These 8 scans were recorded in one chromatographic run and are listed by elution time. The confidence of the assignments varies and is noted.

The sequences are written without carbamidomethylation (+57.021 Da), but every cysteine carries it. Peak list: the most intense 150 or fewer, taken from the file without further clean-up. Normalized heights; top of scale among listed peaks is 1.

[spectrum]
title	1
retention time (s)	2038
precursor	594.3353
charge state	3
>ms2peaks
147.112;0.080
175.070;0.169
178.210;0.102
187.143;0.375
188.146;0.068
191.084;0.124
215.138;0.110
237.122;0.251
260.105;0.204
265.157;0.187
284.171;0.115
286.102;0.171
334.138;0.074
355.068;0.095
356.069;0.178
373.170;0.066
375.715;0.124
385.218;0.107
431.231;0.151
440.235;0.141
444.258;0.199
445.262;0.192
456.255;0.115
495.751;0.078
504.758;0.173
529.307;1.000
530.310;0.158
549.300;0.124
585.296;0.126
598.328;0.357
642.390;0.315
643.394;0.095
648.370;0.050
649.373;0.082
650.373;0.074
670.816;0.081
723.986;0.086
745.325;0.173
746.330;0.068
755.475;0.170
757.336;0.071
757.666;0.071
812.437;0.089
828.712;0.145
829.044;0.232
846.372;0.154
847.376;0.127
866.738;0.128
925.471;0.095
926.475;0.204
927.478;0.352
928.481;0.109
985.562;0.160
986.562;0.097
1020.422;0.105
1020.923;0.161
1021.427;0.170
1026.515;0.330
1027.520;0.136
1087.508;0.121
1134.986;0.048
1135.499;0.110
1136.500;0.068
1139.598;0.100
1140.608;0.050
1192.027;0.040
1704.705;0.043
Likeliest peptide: VREVNPTTEILPVSAR
Reliability: 90%
Elemental formula: C77H133N23O25
Precursor error: -0.1 ppm
Explained intensity: 35%
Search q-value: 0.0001
Precursor neutral mass: 1779.984 Da
Peak annotations: 265.16: y5²⁺ | 385.22: b3 | 440.24: b8-H2O²⁺ | 504.76: b9-H2O²⁺ | 529.31: y5 | 530.31: y5 M+1 | 598.33: b5 | 642.39: y6 | 643.39: y6 M+1 | 755.48: y7 | 985.56: y9 | 986.56: y9 M+1 | 1026.52: b9 | 1027.52: b9 M+1 | 1139.60: b10 | 1140.61: b10 M+1
Likely co-fragmented peptide: DSTYSMSSTLTLTKDEYERHNSYTCEATHK (6+, m/z 593.43): 147.11: y1 | 284.17: y2 | 456.26: y4 | 585.30: y5 | 745.33: y6 | 846.37: y7

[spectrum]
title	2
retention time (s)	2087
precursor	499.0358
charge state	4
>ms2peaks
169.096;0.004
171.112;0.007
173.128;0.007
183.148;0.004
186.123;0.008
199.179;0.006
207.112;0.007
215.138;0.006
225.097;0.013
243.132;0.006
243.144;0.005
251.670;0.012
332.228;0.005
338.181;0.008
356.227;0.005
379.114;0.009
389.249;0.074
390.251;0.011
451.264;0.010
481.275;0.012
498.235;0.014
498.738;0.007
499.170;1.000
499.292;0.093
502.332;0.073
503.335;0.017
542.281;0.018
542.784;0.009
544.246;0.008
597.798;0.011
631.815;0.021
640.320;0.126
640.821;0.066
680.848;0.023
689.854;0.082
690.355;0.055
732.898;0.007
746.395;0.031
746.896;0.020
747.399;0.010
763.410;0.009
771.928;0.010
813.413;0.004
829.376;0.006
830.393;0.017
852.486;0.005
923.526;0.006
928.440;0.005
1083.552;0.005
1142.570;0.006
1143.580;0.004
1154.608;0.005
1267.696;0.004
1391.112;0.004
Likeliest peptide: HSLIDGINRGTDVLIGGKK
Reliability: 90%
Elemental formula: C86H149N27O27
Precursor error: +1.2 ppm
Explained intensity: 34%
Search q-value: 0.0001
Precursor neutral mass: 1992.114 Da
Peak annotations: 171.11: int(GI) | 186.12: int(GK) | 225.10: b2 | 243.14: int(GGK) | 251.67: y5²⁺ | 332.23: y3 | 338.18: b3 | 356.23: int(IGGK) | 389.25: y4 | 390.25: y4 M+1 | 451.26: b4 | 502.33: y5 | 503.34: y5 M+1 | 640.32: b12²⁺ | 640.82: b12²⁺ M+1 | 680.85: b13-H2O²⁺ | 689.85: b13²⁺ | 690.36: b13²⁺ M+1 | 746.40: b14²⁺ | 746.90: b14²⁺ M+1 | 747.40: b14²⁺ M+2 | 763.41: y15-NH3²⁺ | 771.93: y15²⁺

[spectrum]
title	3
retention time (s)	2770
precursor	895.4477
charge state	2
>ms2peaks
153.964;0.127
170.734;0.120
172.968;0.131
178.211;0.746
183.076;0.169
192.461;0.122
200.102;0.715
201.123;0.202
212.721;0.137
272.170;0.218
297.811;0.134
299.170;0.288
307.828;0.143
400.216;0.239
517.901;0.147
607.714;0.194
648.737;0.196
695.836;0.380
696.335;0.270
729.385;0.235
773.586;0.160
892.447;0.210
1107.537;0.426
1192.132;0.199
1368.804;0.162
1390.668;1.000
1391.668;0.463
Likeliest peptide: AQVTPWNTYASEGLPR
Reliability: 90%
Elemental formula: C80H120N22O25
Precursor error: +0.8 ppm
Explained intensity: 64%
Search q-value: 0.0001
Precursor neutral mass: 1788.881 Da
Peak annotations: 183.08: b2-NH3 | 200.10: b2 | 201.12: int(VT) | 272.17: y2 | 299.17: b3 | 400.22: b4 | 695.84: y12²⁺ | 696.34: y12²⁺ M+1 | 729.39: y7 | 892.45: y8 | 1107.54: y10 | 1390.67: y12 | 1391.67: y12 M+1

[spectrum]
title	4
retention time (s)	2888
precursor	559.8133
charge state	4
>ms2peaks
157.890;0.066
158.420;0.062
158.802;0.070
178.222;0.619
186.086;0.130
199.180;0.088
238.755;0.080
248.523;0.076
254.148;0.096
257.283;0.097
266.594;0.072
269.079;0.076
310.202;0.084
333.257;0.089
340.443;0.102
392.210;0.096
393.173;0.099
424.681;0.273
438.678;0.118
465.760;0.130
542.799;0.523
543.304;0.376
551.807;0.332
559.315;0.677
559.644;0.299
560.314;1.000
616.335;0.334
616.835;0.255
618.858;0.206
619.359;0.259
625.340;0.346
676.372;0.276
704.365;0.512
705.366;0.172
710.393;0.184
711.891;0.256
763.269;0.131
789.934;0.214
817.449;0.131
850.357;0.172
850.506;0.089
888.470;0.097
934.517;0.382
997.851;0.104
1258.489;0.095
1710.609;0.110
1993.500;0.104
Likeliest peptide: NRPHLGLAAATFVALGGTSLNR
Reliability: 60%
Precursor neutral mass: 2235.224 Da
Peak annotations: 465.76: b9²⁺ | 542.80: b11-H2O²⁺ | 543.30: b11-H2O²⁺ M+1 | 551.81: b11²⁺ | 616.34: b12-H2O²⁺ | 616.84: b12-H2O²⁺ M+1 | 625.34: b12²⁺ | 704.37: y7 | 705.37: y7 M+1 | 710.39: b14²⁺ | 817.45: y8

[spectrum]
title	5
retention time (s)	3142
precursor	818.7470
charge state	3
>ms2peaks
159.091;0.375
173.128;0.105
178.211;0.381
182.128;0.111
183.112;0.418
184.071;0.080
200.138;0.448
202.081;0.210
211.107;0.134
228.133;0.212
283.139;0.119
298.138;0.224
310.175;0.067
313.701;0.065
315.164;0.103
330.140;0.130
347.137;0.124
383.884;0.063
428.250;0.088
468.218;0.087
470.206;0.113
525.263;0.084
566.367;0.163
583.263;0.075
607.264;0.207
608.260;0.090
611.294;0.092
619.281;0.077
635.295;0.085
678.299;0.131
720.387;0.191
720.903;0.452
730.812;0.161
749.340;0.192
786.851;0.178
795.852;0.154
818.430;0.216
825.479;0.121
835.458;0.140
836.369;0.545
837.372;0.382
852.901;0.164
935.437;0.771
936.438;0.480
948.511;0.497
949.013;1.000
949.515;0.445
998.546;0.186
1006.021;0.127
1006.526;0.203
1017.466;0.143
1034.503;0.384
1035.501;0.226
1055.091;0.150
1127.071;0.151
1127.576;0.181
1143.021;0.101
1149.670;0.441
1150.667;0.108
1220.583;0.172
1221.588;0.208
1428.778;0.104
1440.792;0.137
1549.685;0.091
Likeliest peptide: SNGGQDPEAGIDFVNKLVTEHVK
Reliability: 90%
Elemental formula: C106H168N30O37
Precursor error: +0.2 ppm
Explained intensity: 24%
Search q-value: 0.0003
Precursor neutral mass: 2453.219 Da
Peak annotations: 184.07: b2-H2O | 202.08: b2 | 825.48: y7 | 835.46: y15²⁺ | 948.51: y17²⁺ | 949.01: y17²⁺ M+1 | 949.52: y17²⁺ M+2 | 1006.02: y18²⁺ | 1006.53: y18²⁺ M+1 | 1127.07: y21²⁺ | 1127.58: y21²⁺ M+1 | 1428.78: y12

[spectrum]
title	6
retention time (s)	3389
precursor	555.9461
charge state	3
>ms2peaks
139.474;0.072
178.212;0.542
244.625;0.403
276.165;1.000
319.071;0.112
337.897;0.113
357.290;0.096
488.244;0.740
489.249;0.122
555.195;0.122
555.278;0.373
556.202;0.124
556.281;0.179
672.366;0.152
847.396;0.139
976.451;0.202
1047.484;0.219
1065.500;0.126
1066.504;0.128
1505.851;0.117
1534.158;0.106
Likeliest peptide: EDLAHLWEALPDTR
Reliability: 90%
Elemental formula: C74H112N20O24
Precursor error: +0.4 ppm
Explained intensity: 60%
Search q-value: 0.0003
Precursor neutral mass: 1664.816 Da
Peak annotations: 244.63: y4²⁺ | 276.17: y2 | 488.24: y4 | 489.25: y4 M+1 | 672.37: y6 | 976.45: b8-H2O | 1047.48: b9-H2O | 1065.50: b9 | 1066.50: b9 M+1

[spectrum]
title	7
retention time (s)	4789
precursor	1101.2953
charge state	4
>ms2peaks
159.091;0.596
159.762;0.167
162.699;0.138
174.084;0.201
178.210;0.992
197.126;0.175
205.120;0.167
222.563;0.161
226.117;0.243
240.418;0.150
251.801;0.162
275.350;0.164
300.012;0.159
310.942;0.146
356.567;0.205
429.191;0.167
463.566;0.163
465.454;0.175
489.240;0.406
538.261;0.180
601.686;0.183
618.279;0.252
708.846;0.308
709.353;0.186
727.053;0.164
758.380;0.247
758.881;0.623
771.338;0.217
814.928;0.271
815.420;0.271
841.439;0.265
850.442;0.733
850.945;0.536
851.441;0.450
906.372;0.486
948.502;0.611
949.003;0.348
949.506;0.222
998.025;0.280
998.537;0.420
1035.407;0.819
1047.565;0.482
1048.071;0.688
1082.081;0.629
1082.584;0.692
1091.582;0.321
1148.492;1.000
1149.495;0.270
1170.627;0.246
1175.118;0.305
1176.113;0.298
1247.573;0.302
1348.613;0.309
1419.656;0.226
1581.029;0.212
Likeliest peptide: EASLHDAPITLMHVIAPVVVSWPAGPYMATVLECQEENAR
Reliability: 90%
Elemental formula: C195H305N51O59S3
Precursor error: -1.7 ppm
Explained intensity: 67%
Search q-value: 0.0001
Precursor neutral mass: 4401.152 Da
Peak annotations: 159.09: imm(W) | 197.13: int(PV) | 226.12: int(PAG) | 489.24: y4 | 538.26: b5 | 618.28: y5 | 708.85: b13²⁺ | 709.35: b13²⁺ M+1 | 758.38: b14²⁺ | 814.93: b15²⁺ | 841.44: b16-H2O²⁺ | 850.44: b16²⁺ | 850.95: b16²⁺ M+1 | 851.44: b16²⁺ M+2 | 906.37: y7 | 948.50: b18²⁺ | 949.00: b18²⁺ M+1 | 949.51: b18²⁺ M+2 | 998.03: b19²⁺ | 1035.41: y8 | 1047.57: b20²⁺ | 1048.07: b20²⁺ M+1 | 1082.08: b21-H2O²⁺ | 1082.58: b21-H2O²⁺ M+1 | 1148.49: y9 | 1149.50: y9 M+1 | 1175.12: b22-H2O²⁺ | 1247.57: y10 | 1348.61: y11 | 1419.66: y12

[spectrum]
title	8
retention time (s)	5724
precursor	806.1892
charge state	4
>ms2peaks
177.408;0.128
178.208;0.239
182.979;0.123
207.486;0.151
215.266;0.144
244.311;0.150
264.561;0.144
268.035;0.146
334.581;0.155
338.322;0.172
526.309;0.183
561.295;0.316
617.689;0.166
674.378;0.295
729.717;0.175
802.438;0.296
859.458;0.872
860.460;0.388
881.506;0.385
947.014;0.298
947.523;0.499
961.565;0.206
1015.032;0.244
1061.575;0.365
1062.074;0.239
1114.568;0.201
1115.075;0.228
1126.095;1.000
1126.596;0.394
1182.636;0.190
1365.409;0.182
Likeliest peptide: KGVTVPADLLGAADDLSRLLDELGGALDATVR
Reliability: 90%
Elemental formula: C139H237N39O48
Precursor error: -0.8 ppm
Explained intensity: 48%
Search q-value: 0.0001
Precursor neutral mass: 3220.728 Da
Peak annotations: 526.31: b11²⁺ | 561.30: y5 | 674.38: y6 | 802.44: y8 | 859.46: y9 | 860.46: y9 M+1 | 881.51: b9 | 947.01: b19²⁺ | 947.52: b19²⁺ M+1 | 1015.03: y19²⁺ | 1114.57: y22²⁺ | 1115.08: y22²⁺ M+1

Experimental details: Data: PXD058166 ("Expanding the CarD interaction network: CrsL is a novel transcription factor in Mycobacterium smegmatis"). Species: Mycolicibacterium smegmatis. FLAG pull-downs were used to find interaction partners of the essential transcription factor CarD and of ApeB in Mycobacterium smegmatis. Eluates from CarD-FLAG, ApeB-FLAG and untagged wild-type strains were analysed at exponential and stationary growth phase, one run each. Sample conditions: material: cells; genotype: ApeB-FLAG; treatment: anhydrotetracycline induction; dose: 10 ng/mL anhydrotetracycline; time: stationary phase (24 h); medium: Middlebrook 7H9 with 0.2% glycerol and 0.05% Tween 80; extract: anti-FLAG immunoprecipitation eluate. The enzyme used for digestion was trypsin. MS2 spectra: HCD, acquired on Orbitrap Fusion Lumos.